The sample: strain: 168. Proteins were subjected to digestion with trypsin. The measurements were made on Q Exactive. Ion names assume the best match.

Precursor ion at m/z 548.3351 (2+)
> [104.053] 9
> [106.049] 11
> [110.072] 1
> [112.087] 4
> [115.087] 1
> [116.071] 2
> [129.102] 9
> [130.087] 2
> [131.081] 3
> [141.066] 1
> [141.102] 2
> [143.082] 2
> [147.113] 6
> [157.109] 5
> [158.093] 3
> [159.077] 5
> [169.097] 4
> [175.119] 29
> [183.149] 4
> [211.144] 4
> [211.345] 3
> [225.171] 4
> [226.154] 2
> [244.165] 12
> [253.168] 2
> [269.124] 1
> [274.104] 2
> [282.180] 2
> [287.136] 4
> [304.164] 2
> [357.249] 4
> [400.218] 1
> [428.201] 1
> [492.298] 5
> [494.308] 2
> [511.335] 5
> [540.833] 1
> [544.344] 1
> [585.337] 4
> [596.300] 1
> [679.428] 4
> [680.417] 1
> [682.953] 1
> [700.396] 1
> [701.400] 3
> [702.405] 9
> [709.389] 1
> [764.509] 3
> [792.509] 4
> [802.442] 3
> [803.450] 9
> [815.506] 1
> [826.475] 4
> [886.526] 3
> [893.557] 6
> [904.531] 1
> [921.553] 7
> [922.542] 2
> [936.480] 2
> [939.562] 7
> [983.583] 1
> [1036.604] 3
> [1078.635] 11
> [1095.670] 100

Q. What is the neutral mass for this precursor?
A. 1094.656 Da, obtained as 2 × (m/z − 1.00728).

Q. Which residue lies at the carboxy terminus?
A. Arginine, i.e. R.

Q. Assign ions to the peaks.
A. 175.12 y1 +R | 304.16 y2 +E | 585.34 y5 +PAI | 826.48 y7 +IQ | 939.56 y8 +L | 511.34 b4 | 679.43 b6 +PA | 792.51 b7 +I | 921.55 b8 +E | 157.11 y1-H2O | 158.09 y1-NH3 | 287.14 y2-NH3 | 400.22 y3-NH3 | 922.54 y8-NH3 | 253.17 b2-NH3 | 494.31 b4-NH3 | 904.53 b8-NH3 | 764.51 a7 | 893.56 a8 | 1095.67 precursor | 282.18 internal-PAI | 112.09 imm. R-NH3

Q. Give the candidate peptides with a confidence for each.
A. RLIQPAIER
Conf.: confident, 99%

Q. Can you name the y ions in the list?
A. y1, y2, y5, y7 and y8.

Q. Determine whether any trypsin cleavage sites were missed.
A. The count is 1, after R1.

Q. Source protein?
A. Uncharacterized protein YdcI (ydcI, O31489), residues 279 to 287.